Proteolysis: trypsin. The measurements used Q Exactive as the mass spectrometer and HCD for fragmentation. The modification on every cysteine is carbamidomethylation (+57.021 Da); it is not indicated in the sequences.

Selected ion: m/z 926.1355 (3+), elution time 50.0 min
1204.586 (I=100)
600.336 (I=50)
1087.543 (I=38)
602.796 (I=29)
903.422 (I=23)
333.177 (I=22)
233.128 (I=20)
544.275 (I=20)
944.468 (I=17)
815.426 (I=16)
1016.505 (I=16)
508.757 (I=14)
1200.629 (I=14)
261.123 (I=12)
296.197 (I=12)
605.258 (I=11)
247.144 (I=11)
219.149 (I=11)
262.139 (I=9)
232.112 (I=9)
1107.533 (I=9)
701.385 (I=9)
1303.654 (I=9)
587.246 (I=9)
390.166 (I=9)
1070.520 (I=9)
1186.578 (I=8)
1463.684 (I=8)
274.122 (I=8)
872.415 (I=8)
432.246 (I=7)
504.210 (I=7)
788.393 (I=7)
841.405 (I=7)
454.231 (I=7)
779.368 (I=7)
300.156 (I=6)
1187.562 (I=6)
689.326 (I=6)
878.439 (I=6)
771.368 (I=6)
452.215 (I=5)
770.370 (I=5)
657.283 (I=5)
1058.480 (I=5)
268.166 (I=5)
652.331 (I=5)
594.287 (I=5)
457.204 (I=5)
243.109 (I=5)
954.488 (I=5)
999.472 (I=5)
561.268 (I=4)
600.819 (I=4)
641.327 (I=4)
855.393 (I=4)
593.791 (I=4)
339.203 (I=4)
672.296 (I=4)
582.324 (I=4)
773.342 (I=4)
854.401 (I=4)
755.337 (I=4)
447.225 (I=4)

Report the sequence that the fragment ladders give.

The neutral mass calculated from the precursor m/z 926.1355 and charge 3+ is 2775.385 Da.

y ions read from the C-terminal end; the starting point is water plus a proton (19.018):
y2 262.139: +243.121 = a gap, perhaps D + K, or R + S
y3 333.177: +71.038 = A
y4 432.246: +99.069 = V
y6 600.336: +168.090 = a gap, perhaps A + P
y7 701.385: +101.049 = T
y8 815.426: +114.041 = N
y9 944.468: +129.042 = E
y10 1107.533: +163.065 = Y
y11 1204.586: +97.053 = P
y12 1303.654: +99.068 = V
y13 1463.684: +160.030 = C(+57.02)
Difference between MH+ and the last y ion: 1312.71 = an unassigned stretch

Start at 1.007 (a proton) and follow the b series from the N-terminus:
b2 247.144: +246.137 = a gap, perhaps F + V
b4 447.225: +200.081 = a gap, perhaps A + E
b5 561.268: +114.043 = N
b6 689.326: +128.058 = Q
b7 788.393: +99.067 = V
b8 903.422: +115.029 = D
b9 1016.505: +113.083 = L/I
b10 1087.543: +71.038 = A
b11 1200.629: +113.086 = L/I

Joining the ladders at b 1200.629 and y 1463.684: 113.09 = L/I

Together the steps give [246.137 Da][200.081 Da]NQVDLALLCVPYENT[168.090 Da]VA[243.121 Da], with each open stretch written as its mass. L = Leu or Ile.

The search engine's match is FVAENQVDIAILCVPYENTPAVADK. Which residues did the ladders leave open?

- FV: calculated 246.137, observed 246.137
- AE: calculated 200.080, observed 200.081
- PA: calculated 168.090, observed 168.090
- DK: calculated 243.122, observed 243.121
The whole peptide comes to 2775.379 Da, against 2775.385 measured.

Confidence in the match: confident, 99%
Peaks accounted for: 262.139 = y2, 333.177 = y3, 432.246 = y4, 600.336 = y6, 701.385 = y7, 815.426 = y8, 944.468 = y9, 1107.533 = y10, 1204.586 = y11, 602.796 = y11++, 1303.654 = y12, 652.331 = y12++, 1463.684 = y13, 247.144 = b2, 447.225 = b4, 561.268 = b5, 689.326 = b6, 788.393 = b7, 903.422 = b8, 1016.505 = b9, 1087.543 = b10, 1200.629 = b11, 582.324 = y6-H2O, 1186.578 = y11-H2O, 1187.562 = y11-NH3, 593.791 = y11-H2O++, 594.287 = y11-NH3++, 672.296 = b6-NH3, 771.368 = b7-NH3, 999.472 = b9-NH3, 1070.520 = b10-NH3, 219.149 = a2, 233.128 = internal PY-CO, 243.109 = internal NQ, 261.123 = internal PY, 268.166 = internal PAV, 274.122 = internal LC, 300.156 = internal VAE, 339.203 = internal PAVA, 390.166 = internal PYE, 454.231 = internal PAVAD, 457.204 = internal NQVD, 504.210 = internal PYEN, 605.258 = internal PYENT